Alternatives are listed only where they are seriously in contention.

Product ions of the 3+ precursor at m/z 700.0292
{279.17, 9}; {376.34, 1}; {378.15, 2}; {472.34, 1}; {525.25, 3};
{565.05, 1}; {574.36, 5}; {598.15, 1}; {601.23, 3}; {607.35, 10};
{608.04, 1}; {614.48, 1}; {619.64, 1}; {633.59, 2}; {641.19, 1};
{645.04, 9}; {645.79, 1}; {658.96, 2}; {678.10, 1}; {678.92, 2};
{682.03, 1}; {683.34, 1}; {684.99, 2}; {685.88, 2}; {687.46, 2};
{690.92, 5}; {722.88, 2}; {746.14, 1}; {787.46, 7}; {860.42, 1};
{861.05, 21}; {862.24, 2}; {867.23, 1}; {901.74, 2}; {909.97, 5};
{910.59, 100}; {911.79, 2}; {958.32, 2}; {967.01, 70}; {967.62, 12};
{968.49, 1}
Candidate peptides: {"[+229.1629]-EK[+229.1629]EENIDQEFVLM[+15.9949]": 0.99}
Modified residues: a TMT 6/10/11-plex tag on the N-terminus, a TMT 6/10/11-plex tag on K2 and oxidation on M13
Calculated monoisotopic mass: 2097.0706 Da
Precursor error: -2.3 ppm
Intensity explained: 71%
Cleavages seen: 6 of 12
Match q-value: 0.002
Protein match: Ceruloplasmin (Cp, P13635)
Residues: 207-219
Taxon: Rattus norvegicus
Measured neutral mass: 2097.066 Da
Specificity: one end was not made by the enzyme
Annotation: y2 (279.17), y4 (525.25), b6 2+ (601.23), b8 2+ (722.88), b9 2+ (787.46), b10 2+ (861.05), b11 2+ (910.59), b12 2+ (967.01)

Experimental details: The sample material stems from Rattus norvegicus. Rats were fed a choline-deficient L-amino acid-defined (CDAA) diet with cholesterol to induce NASH or a choline-supplemented (CSAA) control diet, and liver and plasma were profiled by TMT proteomics at 12 weeks to find fibrosis-predictive plasma biomarkers. Healthy and diseased animals were distributed equally across TMT plexes, and the results were integrated with liver RNA-Seq and histology. The sample: strain: Han Wistar (RjHan:WI); time: 12 weeks on diet; diet: CDAA and CSAA animals mixed in one TMT plex. Peptides were produced with trypsin as the protease. For these measurements the instrument was Orbitrap Fusion Lumos and fragmentation was done by CID. Fragment m/z values are accurate only to about 0.5.